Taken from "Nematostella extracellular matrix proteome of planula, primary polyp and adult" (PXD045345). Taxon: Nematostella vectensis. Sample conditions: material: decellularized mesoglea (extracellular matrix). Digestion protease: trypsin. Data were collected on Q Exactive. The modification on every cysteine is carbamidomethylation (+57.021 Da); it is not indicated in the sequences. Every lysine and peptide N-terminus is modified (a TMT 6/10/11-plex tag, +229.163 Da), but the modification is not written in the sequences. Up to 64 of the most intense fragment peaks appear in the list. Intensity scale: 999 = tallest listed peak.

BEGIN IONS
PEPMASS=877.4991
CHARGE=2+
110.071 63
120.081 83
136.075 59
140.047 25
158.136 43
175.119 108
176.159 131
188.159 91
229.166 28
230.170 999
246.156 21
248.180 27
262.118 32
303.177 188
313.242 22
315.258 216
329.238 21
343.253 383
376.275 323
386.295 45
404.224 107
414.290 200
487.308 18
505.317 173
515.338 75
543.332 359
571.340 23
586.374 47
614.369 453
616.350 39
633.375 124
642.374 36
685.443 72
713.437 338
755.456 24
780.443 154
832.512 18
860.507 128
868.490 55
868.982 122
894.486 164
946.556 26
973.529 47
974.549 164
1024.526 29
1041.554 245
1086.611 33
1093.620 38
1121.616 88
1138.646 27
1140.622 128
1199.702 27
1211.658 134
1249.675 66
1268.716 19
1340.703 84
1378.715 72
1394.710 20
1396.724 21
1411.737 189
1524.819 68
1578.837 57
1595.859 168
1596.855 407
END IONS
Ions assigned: 120.081 is imm(F), 230.170 is tag ion, 262.118 is int. FN, 315.258 is a1, 343.253 is b1, 376.275 is y1, 386.295 is a2, 414.290 is b2, 487.308 is y2-H2O, 505.317 is y2, 515.338 is a3, 543.332 is b3, 586.374 is a4, 614.369 is b4, 616.350 is y3-NH3, 633.375 is y3, 685.443 is a5, 713.437 is b5, 780.443 is y4, 832.512 is a6, 860.507 is b6, 868.490 is prec-H2O^2, 868.982 is prec-NH3^2, 894.486 is y5, 946.556 is a7, 974.549 is b7, 1024.526 is y6-NH3, 1041.554 is y6, 1093.620 is a8, 1121.616 is b8, 1140.622 is y7, 1211.658 is y8, 1249.675 is b9, 1340.703 is y9, 1378.715 is b10, 1394.710 is y10-NH3, 1411.737 is y10
Top hit: LAEAVFNFQEK
Confidence: 99%
PTMs: only the fixed ones; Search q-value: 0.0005; Stretches of unproven order: none